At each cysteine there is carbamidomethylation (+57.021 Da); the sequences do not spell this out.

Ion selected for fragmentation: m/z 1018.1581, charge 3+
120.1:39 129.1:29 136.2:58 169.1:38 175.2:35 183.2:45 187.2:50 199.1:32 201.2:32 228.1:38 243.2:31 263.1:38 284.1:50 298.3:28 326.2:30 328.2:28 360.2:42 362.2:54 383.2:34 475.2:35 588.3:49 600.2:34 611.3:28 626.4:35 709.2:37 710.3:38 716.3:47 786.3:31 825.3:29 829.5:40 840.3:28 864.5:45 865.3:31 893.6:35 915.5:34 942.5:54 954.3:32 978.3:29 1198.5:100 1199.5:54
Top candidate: M[Oxidation]DVYTTIGPLDLDVSAFPADEYTFSLR (high, 90%)
Mods: oxidation on M1 | Molecular formula: C138H206N30O46S | Calculated monoisotopic mass: 3051.4423 Da | Mass error: +3.3 ppm | Share of listed intensity explained: 32% | Backbone bonds with an ion: 8 of 26 | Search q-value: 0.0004 | Protein: Putative virion structural protein 2 (SPN3US_0048, G5DEE1) | Species: Salmonella phage
Fragment assignments: F immonium (120.1), Y immonium (136.2), y1+ (175.2), b2+ (263.1), b3+ (362.2), b5+ (626.4), y6+ (786.3), b7+ (840.3), y7+ (915.5), y10+ (1198.5), y10+ iso1 (1199.5)

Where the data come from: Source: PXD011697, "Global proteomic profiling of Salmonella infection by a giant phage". Derived from Salmonella phage SPN3US. Sample details: material: cells; medium: M9CA medium with glucose. Digestion of the proteins employed trypsin. MS instrument: Orbitrap Fusion Lumos. MS2 resolution: low (0.5 m/z tolerance).